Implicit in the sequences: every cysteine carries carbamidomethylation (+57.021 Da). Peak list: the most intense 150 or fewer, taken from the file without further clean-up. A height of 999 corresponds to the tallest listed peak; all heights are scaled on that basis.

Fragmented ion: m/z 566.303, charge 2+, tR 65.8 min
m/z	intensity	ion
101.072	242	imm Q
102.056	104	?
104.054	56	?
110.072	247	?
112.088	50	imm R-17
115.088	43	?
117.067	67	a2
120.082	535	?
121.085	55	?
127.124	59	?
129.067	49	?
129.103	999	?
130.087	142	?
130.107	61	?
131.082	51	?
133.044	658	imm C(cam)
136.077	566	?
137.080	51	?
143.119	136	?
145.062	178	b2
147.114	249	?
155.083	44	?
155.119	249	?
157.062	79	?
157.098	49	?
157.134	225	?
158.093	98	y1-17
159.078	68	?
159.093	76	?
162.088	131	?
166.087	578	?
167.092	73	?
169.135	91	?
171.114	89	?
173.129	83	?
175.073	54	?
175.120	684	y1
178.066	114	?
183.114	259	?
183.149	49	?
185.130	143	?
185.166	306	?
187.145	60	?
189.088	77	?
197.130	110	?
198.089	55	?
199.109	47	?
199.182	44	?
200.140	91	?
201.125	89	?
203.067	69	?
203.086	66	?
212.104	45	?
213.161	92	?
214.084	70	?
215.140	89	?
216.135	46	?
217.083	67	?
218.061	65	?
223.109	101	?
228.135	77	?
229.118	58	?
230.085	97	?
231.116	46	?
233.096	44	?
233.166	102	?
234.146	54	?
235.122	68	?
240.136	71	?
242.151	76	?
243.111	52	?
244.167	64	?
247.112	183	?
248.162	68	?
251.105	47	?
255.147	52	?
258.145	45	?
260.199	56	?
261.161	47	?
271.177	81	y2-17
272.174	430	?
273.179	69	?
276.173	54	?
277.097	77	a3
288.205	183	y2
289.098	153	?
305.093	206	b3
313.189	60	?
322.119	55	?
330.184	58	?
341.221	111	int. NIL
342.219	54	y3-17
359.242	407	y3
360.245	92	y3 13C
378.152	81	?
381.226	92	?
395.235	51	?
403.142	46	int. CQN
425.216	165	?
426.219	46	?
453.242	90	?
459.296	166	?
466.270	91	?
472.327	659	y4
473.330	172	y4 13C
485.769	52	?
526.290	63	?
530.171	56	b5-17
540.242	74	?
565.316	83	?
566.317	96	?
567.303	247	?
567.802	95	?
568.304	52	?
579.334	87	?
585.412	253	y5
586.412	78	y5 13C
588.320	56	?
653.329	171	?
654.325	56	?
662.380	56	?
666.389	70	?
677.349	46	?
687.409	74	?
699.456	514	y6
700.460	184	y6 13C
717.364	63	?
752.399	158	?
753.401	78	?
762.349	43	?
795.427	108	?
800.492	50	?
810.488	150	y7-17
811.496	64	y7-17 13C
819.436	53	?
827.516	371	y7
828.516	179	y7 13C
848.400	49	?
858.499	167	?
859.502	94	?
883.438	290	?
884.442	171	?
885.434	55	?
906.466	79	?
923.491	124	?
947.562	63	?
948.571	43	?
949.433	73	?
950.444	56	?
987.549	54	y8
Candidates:
1. SGCQNILALR (prob. 99%)
Calculated monoisotopic mass: 1130.5866 Da
Explained intensity: 30%
Bonds covered: 8 of 9
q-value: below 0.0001
Observed mass: 1130.591 Da
Residues whose order the peaks leave open: S1-G2
Apparently also in the isolation window: VM[+15.9949]MVLDSYR/2 at m/z 565.28, with b2 247.112, b3 378.152, y3 425.216, y4 540.242, y5 653.329, y6 752.399, y7 883.438

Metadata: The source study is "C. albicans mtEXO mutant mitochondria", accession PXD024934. Sample: Candida albicans. Recorded for this sample: material: isolated mitochondria; extract: FASP trypsin digest. enzyme=trypsin. The mass spectrometer used was LTQ Orbitrap Elite, with HCD as the fragmentation method.